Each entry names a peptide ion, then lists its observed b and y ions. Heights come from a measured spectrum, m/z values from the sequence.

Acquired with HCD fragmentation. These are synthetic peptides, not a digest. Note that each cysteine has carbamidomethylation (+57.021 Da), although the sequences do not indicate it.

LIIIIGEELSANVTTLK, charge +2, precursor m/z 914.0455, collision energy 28
147.11	6	y1
227.18	53	b2
260.20	4	y2
340.26	87	b3
361.24	10	y3
453.34	72	b4
462.29	16	y4
561.36	4	y5
566.43	13	b5
623.45	4	b6
675.40	12	y6
687.88	6	y13^2
744.42	4	y14^2
746.44	16	y7
752.49	4	b7
800.96	3	y15^2
833.47	39	y8
881.53	16	b8
946.56	25	y9
994.62	6	b9
1075.60	19	y10
1081.65	1	b10
1204.64	17	y11
1261.66	100	y12
1365.80	4	b13
1374.75	46	y13
1487.83	13	y14
1600.92	3	y15

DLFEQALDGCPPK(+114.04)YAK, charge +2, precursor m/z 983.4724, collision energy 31
147.11	6	y1
218.15	7	y2
229.12	21	b2
376.19	18	b3
381.21	11	y3
505.23	13	b4
623.35	5	y4
633.29	6	b5
704.33	24	b6
720.40	12	y5
731.36	2	y12^2
817.46	100	y6
869.42	2	y14^2
932.44	3	b8
977.49	9	y7
989.46	1	b9
1034.51	36	y8
1149.54	42	y9
1262.62	27	y10
1333.66	22	y11
1461.72	6	y12
1590.76	2	y13

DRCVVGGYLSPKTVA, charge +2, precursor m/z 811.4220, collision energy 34
189.12	3	y2
272.14	4	b2
290.17	2	y3
372.68	2	b7^2
418.27	8	y4
432.17	3	b3
454.21	6	b8^2
510.75	3	b9^2
515.32	30	y5
531.23	7	b4
554.27	7	b10^2
602.79	2	b11^2
630.30	17	b5
666.84	1	b12^2
687.32	6	b6
717.36	52	b13^2
744.35	20	b7
753.91	1	y14^2
766.90	9	b14^2
907.41	38	b8
1020.49	37	b9
1107.53	100	b10
1332.67	6	b12

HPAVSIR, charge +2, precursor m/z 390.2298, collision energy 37
175.12	65	y1
235.12	41	b2
288.20	6	y2
321.70	5	y6^2
375.24	18	y3
474.30	37	y4
545.34	72	y5
642.39	100	y6

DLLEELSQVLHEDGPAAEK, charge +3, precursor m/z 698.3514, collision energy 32
147.11	12	y1
229.12	100	b2
258.14	10	y5^2
276.16	13	y2
342.20	21	b3
347.19	12	y3
418.23	2	y4
471.24	7	b4
477.22	12	y9^2
515.28	5	y5
533.76	6	y10^2
572.30	35	y6
583.30	8	y11^2
600.29	5	b5
647.33	7	y12^2
687.33	13	y7
690.84	46	y13^2
713.37	2	b6
747.38	35	y14^2
800.40	2	b7
811.90	55	y15^2
816.37	19	y8
876.43	68	y16^2
932.97	35	y17^2
953.43	37	y9
1066.52	28	y10
1165.58	12	y11
1293.64	6	y12
1380.68	6	y13

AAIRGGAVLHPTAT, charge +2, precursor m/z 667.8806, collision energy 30
191.10	3	y2
292.15	4	y3
389.20	76	y4
412.27	3	b4
473.78	40	b10^2
522.31	6	b11^2
526.26	6	y5
572.83	28	b12^2
608.35	29	b13^2
639.35	1	y6
696.42	9	b8
809.50	43	b9
923.49	1	y10
946.56	100	b10

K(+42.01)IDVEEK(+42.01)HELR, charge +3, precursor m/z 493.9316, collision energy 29
175.12	6	y1
277.66	5	y4^2
284.20	9	b2
288.20	11	y2
362.71	9	y5^2
399.22	7	b3
417.25	11	y3
427.23	5	y6^2
491.75	17	y7^2
498.29	2	b4
532.27	2	b8^2
541.29	22	y8^2
554.30	21	y4
598.80	100	y9^2
627.33	1	b5
655.34	26	y10^2
724.41	10	y5
756.38	1	b6
853.45	10	y6
982.50	12	y7
1081.56	1	y8
1196.59	1	y9

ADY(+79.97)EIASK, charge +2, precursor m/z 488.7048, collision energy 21
147.11	18	y1
187.07	55	b2
234.14	53	y2
305.18	74	y3
418.27	27	y4
430.10	24	b3
453.19	96	y7^2
547.31	25	y5
559.14	48	b4
672.23	25	b5
743.26	16	b6
790.34	100	y6
830.30	4	b7
905.37	48	y7

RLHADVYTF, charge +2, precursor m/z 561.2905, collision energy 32
166.09	40	y1
239.65	1	b4^2
267.13	56	y2
270.19	3	b2
297.16	65	b5^2
346.70	55	b6^2
407.25	8	b3
428.23	12	b7^2
430.20	2	y3
478.29	6	b4
478.75	11	b8^2
593.32	93	b5
692.38	100	b6
855.45	74	b7
956.49	11	b8

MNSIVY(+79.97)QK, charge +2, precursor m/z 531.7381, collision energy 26
147.11	10	y1
246.09	55	b2
275.17	5	y2
333.12	25	b3
446.21	5	b4
466.22	5	y7^2
518.20	43	y3
617.27	100	y4
730.35	37	y5
817.39	98	y6
931.43	38	y7

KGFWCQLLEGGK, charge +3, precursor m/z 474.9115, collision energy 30
147.11	11	y1
186.12	5	b2
204.13	11	y2
252.14	6	y5^2
260.14	1	b4^2
261.16	57	y3
333.19	8	b3
340.15	8	b5^2
390.20	54	y4
404.18	3	b6^2
452.73	3	y8^2
460.73	1	b7^2
503.28	100	y5
519.27	25	b4
616.37	43	y6
679.30	25	b5
744.43	11	y7
807.36	42	b6
920.44	17	b7

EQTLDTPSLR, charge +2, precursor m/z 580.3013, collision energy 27
175.12	5	y1
258.11	22	b2
288.20	1	y2
359.16	8	b3
375.24	3	y3
451.75	4	y8^2
472.29	57	y4
573.34	59	y5
688.36	100	y6
801.45	34	y7
902.49	68	y8